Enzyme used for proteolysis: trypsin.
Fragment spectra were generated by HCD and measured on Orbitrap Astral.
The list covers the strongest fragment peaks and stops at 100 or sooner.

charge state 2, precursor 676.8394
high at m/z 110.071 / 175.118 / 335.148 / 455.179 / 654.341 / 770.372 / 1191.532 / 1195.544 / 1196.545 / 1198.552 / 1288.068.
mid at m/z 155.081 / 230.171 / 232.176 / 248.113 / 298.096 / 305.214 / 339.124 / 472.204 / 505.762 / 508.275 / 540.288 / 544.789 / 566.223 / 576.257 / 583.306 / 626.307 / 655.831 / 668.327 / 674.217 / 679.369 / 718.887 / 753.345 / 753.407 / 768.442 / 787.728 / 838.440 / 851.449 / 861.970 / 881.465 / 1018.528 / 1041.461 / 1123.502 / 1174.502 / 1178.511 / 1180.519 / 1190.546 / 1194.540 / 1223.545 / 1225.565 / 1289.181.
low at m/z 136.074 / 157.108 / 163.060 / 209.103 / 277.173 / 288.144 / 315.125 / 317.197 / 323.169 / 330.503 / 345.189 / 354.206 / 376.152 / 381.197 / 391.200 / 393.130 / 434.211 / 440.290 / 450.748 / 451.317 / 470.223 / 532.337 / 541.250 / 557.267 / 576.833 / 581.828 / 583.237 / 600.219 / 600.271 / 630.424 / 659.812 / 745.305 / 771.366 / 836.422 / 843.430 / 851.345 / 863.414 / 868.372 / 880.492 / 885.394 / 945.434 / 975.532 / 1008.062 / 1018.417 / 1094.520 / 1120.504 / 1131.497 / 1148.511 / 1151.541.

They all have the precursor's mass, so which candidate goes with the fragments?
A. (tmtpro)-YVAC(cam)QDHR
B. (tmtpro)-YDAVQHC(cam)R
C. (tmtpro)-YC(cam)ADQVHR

(tmtpro)-YDAVQHC(cam)R, labeled B.

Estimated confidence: 99%
Fragment annotation:
  110.07 imm. H
  136.07 imm. Y
  157.11 y1-H2O
  175.12 y1
  305.21 intact tag
  335.15 y2
  440.29 a1
  455.18 y3-NH3
  472.20 y3
  583.24 y4-NH3
  583.31 b2
  600.27 y4
  654.34 b3
  668.33 p-NH3²⁺
  753.35 y6-NH3
  753.41 b4
  770.37 y6
  868.37 y7-NH3
  881.47 b5
  885.39 y7
  1018.53 b6